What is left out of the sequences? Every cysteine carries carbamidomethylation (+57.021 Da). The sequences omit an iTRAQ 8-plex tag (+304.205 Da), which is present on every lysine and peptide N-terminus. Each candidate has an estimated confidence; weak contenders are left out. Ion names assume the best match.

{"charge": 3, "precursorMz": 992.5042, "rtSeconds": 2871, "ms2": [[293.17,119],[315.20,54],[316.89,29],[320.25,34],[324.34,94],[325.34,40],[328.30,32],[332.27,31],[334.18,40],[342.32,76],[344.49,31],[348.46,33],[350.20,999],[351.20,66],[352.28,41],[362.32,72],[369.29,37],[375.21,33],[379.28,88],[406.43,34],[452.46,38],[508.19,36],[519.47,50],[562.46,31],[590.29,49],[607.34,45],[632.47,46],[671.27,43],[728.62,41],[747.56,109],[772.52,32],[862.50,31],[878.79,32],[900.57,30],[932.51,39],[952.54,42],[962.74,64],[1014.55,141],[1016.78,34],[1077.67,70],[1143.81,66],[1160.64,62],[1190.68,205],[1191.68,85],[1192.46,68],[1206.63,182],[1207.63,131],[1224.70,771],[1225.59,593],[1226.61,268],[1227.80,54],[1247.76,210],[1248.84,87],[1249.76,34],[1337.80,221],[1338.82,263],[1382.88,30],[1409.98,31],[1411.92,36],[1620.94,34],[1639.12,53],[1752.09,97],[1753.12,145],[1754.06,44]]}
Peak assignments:
y3 379.28
y5 671.27
y7 900.57
y8 1014.55
y10 1224.70
y11 1337.80
b1 406.43
b2 519.47
b3 632.47
b4 747.56
b6 962.74
b7 1077.67
b8 1190.68
b9 1247.76
b13 1752.09
y3-17 362.32
y10-18 1206.63
b12-18 1620.94
a10 1382.88
b8 13C 1191.68
y10 13C 1225.59
b9 13C 1248.84
ID: TIIDNTDLGYEVLPINTQYEGM(+15.99)R, probability 0.99
PTMs: oxidation on M22
Elemental formula: C123[13C]7H207N32[15N]O44S
Precursor mass error: +0.2 ppm
Intensity explained: 48%
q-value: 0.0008
Protein match: Mitochondrial outer membrane protein SLC25A46 (Slc25a46, Q5EB62)
Protein positions: 348-370
Observed mass: 2974.491 Da

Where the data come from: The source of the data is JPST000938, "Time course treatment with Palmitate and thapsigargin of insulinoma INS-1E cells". This sample is of Rattus rattus origin. Recorded for this sample: material: INS-1E insulinoma cells; strain: INS-1E. The digesting enzyme was trypsin. Instrument: LTQ Orbitrap Velos (fragmentation by CID). MS2 resolution: low (0.5 m/z tolerance).